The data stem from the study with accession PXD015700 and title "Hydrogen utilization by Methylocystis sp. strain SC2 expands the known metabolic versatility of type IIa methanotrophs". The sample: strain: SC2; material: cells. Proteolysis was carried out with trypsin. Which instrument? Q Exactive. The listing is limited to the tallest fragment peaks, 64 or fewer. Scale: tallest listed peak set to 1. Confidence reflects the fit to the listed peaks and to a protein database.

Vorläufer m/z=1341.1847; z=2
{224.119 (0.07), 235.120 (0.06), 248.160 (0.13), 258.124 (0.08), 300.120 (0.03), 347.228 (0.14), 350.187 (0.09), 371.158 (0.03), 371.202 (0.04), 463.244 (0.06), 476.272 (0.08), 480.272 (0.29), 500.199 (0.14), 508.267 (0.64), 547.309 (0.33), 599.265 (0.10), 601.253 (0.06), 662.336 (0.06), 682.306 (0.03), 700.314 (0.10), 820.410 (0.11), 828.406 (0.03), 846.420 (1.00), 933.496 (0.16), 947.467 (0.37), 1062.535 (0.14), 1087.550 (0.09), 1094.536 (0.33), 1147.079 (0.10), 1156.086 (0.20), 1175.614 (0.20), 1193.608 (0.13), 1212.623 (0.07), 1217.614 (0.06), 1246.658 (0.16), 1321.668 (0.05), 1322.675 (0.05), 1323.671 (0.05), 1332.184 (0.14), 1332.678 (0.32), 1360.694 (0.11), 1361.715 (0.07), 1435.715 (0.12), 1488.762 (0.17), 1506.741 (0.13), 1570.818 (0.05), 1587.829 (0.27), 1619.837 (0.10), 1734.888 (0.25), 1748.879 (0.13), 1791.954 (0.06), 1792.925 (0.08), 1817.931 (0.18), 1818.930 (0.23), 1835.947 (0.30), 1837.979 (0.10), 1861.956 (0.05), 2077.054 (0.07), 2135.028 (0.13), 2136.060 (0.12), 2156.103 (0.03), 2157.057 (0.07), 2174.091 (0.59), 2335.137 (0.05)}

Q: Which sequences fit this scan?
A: WAIHPSQIELANQVFTPSDAEVTK (prob. 98%)

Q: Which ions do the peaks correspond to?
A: int(HP) at 235.120; y2 at 248.160; b2 at 258.124; int(PSD) at 300.120; y3 at 347.228; int(PSDA) at 371.158; y4 at 476.272; a4 at 480.272; int(PSDAE) at 500.199; b4 at 508.267; y5 at 547.309; int(PSDAEV) at 599.265; y6 at 662.336; b7 at 820.410; y8-H2O at 828.406; y8 at 846.420; b8 at 933.496; y9 at 947.467; b9 at 1062.535; y20^2 at 1087.550; y10 at 1094.536; y21-H2O^2 at 1147.079; y21^2 at 1156.086; b10 at 1175.614; y11 at 1193.608; y22^2 at 1212.623; b22^2 at 1217.614; b11 at 1246.658; y12 at 1321.668; y12 M+1 at 1322.675; y12 M+2 at 1323.671; parent-H2O^2 at 1332.184; parent-NH3^2 at 1332.678; b12 at 1360.694; y13 at 1435.715; b13 at 1488.762; y14 at 1506.741; b14-NH3 at 1570.818; b14 at 1587.829; y15 at 1619.837; b15 at 1734.888; y16 at 1748.879; b16-H2O at 1817.931; b16-NH3 at 1818.930; b16 at 1835.947; y17 at 1861.956; y19 at 2077.054; y20-H2O at 2156.103; y20-NH3 at 2157.057; y20 at 2174.091; b21 at 2335.137

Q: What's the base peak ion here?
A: m/z 846.420 is identified as y8, representing the last 8 residues (PSDAEVTK), charge 1+.